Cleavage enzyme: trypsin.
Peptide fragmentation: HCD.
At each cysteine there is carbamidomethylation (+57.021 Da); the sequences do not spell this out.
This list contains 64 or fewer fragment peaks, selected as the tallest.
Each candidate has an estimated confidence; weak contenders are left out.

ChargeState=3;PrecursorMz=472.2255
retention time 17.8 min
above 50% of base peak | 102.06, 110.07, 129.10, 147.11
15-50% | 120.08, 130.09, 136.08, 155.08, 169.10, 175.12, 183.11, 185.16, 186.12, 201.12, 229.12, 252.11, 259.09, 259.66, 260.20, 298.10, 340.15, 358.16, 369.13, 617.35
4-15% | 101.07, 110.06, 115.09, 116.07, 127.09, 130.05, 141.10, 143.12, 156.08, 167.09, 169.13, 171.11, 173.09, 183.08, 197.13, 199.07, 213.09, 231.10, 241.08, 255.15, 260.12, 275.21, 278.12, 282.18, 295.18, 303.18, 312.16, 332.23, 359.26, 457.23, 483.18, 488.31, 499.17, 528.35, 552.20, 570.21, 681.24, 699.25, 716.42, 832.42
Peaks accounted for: y1 +K = 147.11, y2 +I = 260.20, y3 +V = 359.26, y4 +E = 488.31, y5 +E = 617.35, y6 +V = 716.42, b3 +ACH = 369.13, b4 +N = 483.18, b5 +S = 570.21, b6 +E = 699.25, y1-H2O = 129.10, y1-NH3 = 130.09, b5-H2O = 552.20, b6-H2O = 681.24, internal EVE-H2O = 340.15, internal EVE = 358.16, internal VEEV = 457.23, internal CHNS = 499.17, imm(E) = 102.06, imm(H) = 110.07
Peptide call: ACHNSEVEEVIK
Conf.: high, 99%
Elemental formula: C58H95N17O22S; Precursor error: -0.8 ppm; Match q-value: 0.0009; Order not shown by the fragments: A1-H3